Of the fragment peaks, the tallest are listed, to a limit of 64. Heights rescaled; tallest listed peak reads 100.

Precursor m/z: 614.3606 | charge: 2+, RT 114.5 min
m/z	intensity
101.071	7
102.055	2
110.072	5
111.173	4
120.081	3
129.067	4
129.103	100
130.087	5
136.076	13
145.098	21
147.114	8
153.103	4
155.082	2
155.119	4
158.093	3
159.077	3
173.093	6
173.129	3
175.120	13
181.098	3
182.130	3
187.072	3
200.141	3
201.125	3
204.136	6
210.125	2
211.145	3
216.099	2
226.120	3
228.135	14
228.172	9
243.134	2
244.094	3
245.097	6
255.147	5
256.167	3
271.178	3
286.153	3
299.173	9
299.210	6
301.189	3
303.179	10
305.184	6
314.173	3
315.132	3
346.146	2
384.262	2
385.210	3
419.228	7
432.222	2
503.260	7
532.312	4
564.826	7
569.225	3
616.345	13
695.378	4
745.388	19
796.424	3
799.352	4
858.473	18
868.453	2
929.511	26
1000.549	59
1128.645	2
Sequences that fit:
  VKAALELAEQR (near certain)
Modified residues: none
Elemental formula: C53H94N16O17
Intensity explained: 43%
Bonds covered: 10 of 10
Precursor neutral mass: 1226.707 Da
Stretches of unproven order: none
Peak identities:
1000.549: y9
929.511: y8
745.388: y6
858.473: y7
175.120: y1
616.345: y5
303.179: y2
228.172: b2
564.826: y10++
101.071: Q immonium
503.260: y4
299.210: b3
385.210: AALE internal
286.153: y2-NH3
158.093: y1-NH3
271.178: KAA internal
211.145: b2-NH3
314.173: ALE internal
256.167: AAL internal
432.222: y3
102.055: E immonium
1128.645: y10
384.262: KAAL internal

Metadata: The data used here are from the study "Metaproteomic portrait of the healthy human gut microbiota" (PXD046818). Experimental condition: organism: human gut metagenome; material: feces; clinical group: healthy. Proteins were cut into peptides with trypsin. Acquired on orbitrap with HCD.